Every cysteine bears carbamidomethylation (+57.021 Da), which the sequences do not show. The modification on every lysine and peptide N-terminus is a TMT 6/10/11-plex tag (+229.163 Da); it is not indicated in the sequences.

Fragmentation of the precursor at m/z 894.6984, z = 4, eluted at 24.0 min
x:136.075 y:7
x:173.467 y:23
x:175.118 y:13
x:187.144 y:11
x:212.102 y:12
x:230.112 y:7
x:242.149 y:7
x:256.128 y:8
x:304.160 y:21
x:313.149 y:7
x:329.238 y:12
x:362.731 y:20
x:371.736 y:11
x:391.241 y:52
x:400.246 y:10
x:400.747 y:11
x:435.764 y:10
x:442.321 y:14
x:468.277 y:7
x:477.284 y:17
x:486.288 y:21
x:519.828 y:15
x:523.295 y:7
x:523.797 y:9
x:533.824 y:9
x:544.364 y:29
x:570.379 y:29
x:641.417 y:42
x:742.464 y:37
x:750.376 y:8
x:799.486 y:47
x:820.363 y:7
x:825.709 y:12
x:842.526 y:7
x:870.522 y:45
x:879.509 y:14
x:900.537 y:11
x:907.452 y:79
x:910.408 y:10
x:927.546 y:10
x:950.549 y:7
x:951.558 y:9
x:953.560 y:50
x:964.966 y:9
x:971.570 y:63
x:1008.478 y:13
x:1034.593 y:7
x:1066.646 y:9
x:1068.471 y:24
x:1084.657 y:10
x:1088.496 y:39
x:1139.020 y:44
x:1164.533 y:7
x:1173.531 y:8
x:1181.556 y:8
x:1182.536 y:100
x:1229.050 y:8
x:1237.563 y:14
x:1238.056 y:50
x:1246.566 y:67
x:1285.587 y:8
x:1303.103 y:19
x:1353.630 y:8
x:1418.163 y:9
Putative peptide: VIQATGATIQSTCSDIRPEHLGTCGIFEER
Conf.: 0.99
Modified residues: only the fixed ones | Formula: C148[13C]4H248N43[15N]O51S2 | Calculated monoisotopic mass: 3574.7711 Da | Precursor mass error: -1.8 ppm | Share of listed intensity explained: 71% | Backbone bonds with an ion: 21 of 29 | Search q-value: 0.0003 | Protein: T-complex protein 1 subunit eta (CTHT_0018870, G0S2X8) | Observed mass: 3574.764 Da | Residues whose order the peaks leave open: I16-H20, G22-T23, G25-E28
Peak annotations:
x:136.075 y:7 assignment:none
x:173.467 y:23 assignment:none
x:175.118 y:13 assignment:y1
x:187.144 y:11 assignment:none
x:212.102 y:12 assignment:internal ATG-18
x:230.112 y:7 assignment:internal ATG
x:242.149 y:7 assignment:internal IQ
x:256.128 y:8 assignment:none
x:304.160 y:21 assignment:y2
x:313.149 y:7 assignment:none
x:329.238 y:12 assignment:b1
x:362.731 y:20 assignment:none
x:371.736 y:11 assignment:none
x:391.241 y:52 assignment:none
x:400.246 y:10 assignment:none
x:400.747 y:11 assignment:none
x:435.764 y:10 assignment:none
x:442.321 y:14 assignment:b2
x:468.277 y:7 assignment:none
x:477.284 y:17 assignment:none
x:486.288 y:21 assignment:none
x:519.828 y:15 assignment:none
x:523.295 y:7 assignment:none
x:523.797 y:9 assignment:none
x:533.824 y:9 assignment:none
x:544.364 y:29 assignment:none
x:570.379 y:29 assignment:b3
x:641.417 y:42 assignment:b4
x:742.464 y:37 assignment:b5
x:750.376 y:8 assignment:y6
x:799.486 y:47 assignment:b6
x:820.363 y:7 assignment:none
x:825.709 y:12 assignment:none
x:842.526 y:7 assignment:a7
x:870.522 y:45 assignment:b7
x:879.509 y:14 assignment:none
x:900.537 y:11 assignment:none
x:907.452 y:79 assignment:y15^2
x:910.408 y:10 assignment:y7
x:927.546 y:10 assignment:none
x:950.549 y:7 assignment:none
x:951.558 y:9 assignment:none
x:953.560 y:50 assignment:b8-18
x:964.966 y:9 assignment:y16^2
x:971.570 y:63 assignment:b8
x:1008.478 y:13 assignment:y17^2
x:1034.593 y:7 assignment:none
x:1066.646 y:9 assignment:b9-18
x:1068.471 y:24 assignment:y9
x:1084.657 y:10 assignment:b9
x:1088.496 y:39 assignment:y18^2
x:1139.020 y:44 assignment:y19^2
x:1164.533 y:7 assignment:y10-17
x:1173.531 y:8 assignment:y20-18^2
x:1181.556 y:8 assignment:y10
x:1182.536 y:100 assignment:y20^2
x:1229.050 y:8 assignment:none
x:1237.563 y:14 assignment:y21-18^2
x:1238.056 y:50 assignment:y21-17^2
x:1246.566 y:67 assignment:y21^2
x:1285.587 y:8 assignment:none
x:1303.103 y:19 assignment:y22^2
x:1353.630 y:8 assignment:y23^2
x:1418.163 y:9 assignment:none

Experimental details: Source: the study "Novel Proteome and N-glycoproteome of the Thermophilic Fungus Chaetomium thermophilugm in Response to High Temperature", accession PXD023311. In terms of species, the sample is from Thermochaetoides thermophila. The sample: strain: CGMCC 3.17990; material: mycelium; medium: CCM medium; time: 3 days growth; temperature: 30, 50 and 55 °C mixed in one TMT set; fraction: 4. Proteins were proteolysed with trypsin. Spectra were recorded on Q Exactive Plus using HCD fragmentation.